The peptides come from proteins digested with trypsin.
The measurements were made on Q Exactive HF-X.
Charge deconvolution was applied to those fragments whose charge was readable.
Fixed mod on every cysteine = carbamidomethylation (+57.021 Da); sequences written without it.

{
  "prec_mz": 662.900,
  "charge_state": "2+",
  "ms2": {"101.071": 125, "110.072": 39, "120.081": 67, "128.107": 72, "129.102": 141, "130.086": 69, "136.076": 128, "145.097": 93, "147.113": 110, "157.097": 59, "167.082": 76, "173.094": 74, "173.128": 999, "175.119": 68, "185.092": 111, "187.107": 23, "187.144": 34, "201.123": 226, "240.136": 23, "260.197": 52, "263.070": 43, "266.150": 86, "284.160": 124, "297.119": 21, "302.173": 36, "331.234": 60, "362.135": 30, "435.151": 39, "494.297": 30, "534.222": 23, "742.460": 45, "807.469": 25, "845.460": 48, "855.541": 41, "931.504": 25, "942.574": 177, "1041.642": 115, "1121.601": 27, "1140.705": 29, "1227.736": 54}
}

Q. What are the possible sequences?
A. PSVVSLQNLIVR
Est. probability: 0.99

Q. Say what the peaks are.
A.
mz,ion
175.119,y1
742.460,y6
855.541,y7
942.574,y8
1041.642,y9
1140.705,y10
1227.736,y11
185.092,b2
284.160,b3
167.082,b2-H2O
266.150,b3-H2O
157.097,a2
101.071,imm Q

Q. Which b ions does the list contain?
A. b2 and b3.

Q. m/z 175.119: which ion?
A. The identity of the m/z 175.119 peak is y1: the last residue (R), charge 1+.